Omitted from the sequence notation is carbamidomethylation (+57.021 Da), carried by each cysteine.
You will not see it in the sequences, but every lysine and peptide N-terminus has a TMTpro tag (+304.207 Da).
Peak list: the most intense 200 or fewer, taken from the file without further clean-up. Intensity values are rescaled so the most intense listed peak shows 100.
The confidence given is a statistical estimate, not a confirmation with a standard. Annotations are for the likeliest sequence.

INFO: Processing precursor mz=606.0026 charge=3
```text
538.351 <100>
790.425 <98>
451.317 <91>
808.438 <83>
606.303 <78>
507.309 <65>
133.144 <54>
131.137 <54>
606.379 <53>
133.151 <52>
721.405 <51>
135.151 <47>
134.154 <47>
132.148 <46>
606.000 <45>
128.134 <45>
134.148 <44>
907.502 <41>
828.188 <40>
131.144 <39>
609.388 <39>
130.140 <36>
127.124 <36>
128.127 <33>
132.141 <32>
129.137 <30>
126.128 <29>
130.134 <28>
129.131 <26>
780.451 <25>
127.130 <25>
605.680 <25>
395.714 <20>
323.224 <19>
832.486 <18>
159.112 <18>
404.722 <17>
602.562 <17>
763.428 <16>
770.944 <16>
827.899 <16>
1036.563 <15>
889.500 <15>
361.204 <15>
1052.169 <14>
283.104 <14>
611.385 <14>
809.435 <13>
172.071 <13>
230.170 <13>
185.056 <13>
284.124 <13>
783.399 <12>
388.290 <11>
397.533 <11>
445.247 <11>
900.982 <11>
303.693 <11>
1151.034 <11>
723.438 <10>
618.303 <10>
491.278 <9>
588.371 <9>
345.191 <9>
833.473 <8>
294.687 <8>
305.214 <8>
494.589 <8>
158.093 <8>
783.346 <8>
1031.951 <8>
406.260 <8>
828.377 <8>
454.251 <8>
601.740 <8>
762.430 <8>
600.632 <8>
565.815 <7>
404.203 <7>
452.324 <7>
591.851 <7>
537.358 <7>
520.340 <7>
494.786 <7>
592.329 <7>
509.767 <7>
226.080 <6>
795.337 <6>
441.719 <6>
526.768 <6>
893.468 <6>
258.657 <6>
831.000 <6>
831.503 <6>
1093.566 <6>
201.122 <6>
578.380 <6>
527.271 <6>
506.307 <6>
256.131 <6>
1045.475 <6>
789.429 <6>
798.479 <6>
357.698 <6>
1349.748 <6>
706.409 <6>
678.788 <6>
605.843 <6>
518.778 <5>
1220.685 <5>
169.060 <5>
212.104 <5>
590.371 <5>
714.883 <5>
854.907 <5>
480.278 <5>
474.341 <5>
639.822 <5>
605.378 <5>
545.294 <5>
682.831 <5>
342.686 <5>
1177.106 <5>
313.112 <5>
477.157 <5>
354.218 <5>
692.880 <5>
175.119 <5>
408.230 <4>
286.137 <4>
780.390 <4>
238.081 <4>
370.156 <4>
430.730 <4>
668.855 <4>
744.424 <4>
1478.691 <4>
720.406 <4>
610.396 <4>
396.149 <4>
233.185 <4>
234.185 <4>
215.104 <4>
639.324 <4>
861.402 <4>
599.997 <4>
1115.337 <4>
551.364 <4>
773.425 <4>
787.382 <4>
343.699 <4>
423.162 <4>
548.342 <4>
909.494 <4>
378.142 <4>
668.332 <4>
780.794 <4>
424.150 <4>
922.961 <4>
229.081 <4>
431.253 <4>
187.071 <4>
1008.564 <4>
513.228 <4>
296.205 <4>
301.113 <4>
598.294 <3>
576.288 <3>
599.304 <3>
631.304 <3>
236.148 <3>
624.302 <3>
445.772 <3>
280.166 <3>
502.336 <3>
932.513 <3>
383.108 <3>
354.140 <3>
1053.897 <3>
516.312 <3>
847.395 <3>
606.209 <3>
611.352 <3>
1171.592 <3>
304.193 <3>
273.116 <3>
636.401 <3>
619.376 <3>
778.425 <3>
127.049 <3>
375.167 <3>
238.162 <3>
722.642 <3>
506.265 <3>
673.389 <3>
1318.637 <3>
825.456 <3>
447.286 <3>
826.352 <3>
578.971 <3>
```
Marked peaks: tag reporter = 126.128, tag reporter = 127.124, tag reporter = 127.130, tag reporter = 128.127, tag reporter = 128.134, tag reporter = 129.131, tag reporter = 129.137, tag reporter = 130.134, tag reporter = 130.140, tag reporter = 131.137, tag reporter = 131.144, tag reporter = 132.141, tag reporter = 132.148, tag reporter = 133.144, tag reporter = 133.151, tag reporter = 134.148, tag reporter = 134.154, tag reporter = 135.151, int EG-H2O = 169.060, int GN = 172.071, int EG = 187.071, int TV = 201.122, int VD = 215.104, int NAS = 273.116, int EGN-H2O = 283.104, int VEG = 286.137, int EGN = 301.113, whole tag = 305.214, b1 = 406.260, y1 = 451.317, y1 iso1 = 452.324, b2 = 507.309, y2-H2O = 520.340, y2 = 538.351, a3 = 578.380, b3-H2O = 588.371, precursor-H2O(3+) = 599.997, precursor(3+) = 606.000, y3 = 609.388, y3 iso1 = 610.396, y4-NH3 = 706.409, b4 = 721.405, y4 = 723.438, y5-NH3 = 763.428, y5 = 780.451, b5-H2O = 790.425, b5 = 808.438, b5 iso1 = 809.435, b6-H2O = 889.500, b6 = 907.502, y6 = 909.494, y7 = 1008.564, b8 = 1093.566
Match: TTVDSVEGNASK - 0.99
Modifications: only the fixed ones | Calculated monoisotopic mass: 1814.9871 Da | Mass error: -0.6 ppm | Backbone bonds with an ion: 10 of 11 | Species: Homo sapiens | Neutral mass: 1814.986 Da | Residues whose order the peaks leave open: V3-D4

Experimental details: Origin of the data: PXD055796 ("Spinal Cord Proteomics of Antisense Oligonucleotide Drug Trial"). Source species: Homo sapiens. Digestion of the proteins employed trypsin. Run on Orbitrap Astral, fragmented with HCD.